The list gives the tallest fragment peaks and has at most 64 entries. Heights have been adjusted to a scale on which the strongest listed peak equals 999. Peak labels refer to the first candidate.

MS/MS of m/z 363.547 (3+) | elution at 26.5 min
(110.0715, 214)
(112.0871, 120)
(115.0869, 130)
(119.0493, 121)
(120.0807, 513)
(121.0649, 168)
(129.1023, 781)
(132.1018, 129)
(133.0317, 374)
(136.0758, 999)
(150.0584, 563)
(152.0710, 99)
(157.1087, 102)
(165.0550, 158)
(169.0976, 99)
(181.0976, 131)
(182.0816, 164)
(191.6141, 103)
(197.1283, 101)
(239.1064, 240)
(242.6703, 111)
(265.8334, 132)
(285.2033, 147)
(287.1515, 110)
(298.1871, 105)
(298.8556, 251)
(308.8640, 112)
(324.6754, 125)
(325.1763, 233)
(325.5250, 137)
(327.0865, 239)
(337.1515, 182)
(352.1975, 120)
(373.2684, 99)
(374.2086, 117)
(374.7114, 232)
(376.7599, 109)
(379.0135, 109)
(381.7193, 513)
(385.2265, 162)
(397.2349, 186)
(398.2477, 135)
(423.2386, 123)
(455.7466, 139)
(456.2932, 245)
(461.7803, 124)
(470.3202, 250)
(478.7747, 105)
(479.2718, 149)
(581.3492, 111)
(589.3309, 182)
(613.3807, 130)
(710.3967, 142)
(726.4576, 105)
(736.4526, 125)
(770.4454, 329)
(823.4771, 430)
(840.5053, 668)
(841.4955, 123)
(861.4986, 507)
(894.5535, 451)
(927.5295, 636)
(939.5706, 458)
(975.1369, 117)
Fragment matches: imm R-17 at 112.0871, y1 at 150.0584, b4^2+ at 242.6703, b2 at 285.2033, b5-18^2+ at 298.1871, b8-17^2+ at 461.7803, b5 at 613.3807, b6 at 726.4576, b7-17 at 823.4771, b7 at 840.5053, b8 at 939.5706
First choice: RKAKELNVM
Match confidence: very high, 99%
Modified residues: none | Theoretical neutral mass: 1087.6172 Da | Matched intensity: 20% | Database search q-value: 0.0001 | From protein: Ras-related protein Rab-6A (RAB6A, P20340) | Taxon: Homo sapiens | Measured neutral mass: 1087.619 Da

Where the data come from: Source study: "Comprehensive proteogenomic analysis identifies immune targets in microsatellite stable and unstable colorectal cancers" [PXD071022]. Organism of origin: Homo sapiens. Sample details: material: primary tumor tissue (colon); clinical group: colorectal adenocarcinoma; extract: HLA class I peptides (W6/32 immunoprecipitation). The peptides were measured without protease digestion. Spectra from Orbitrap Ascend.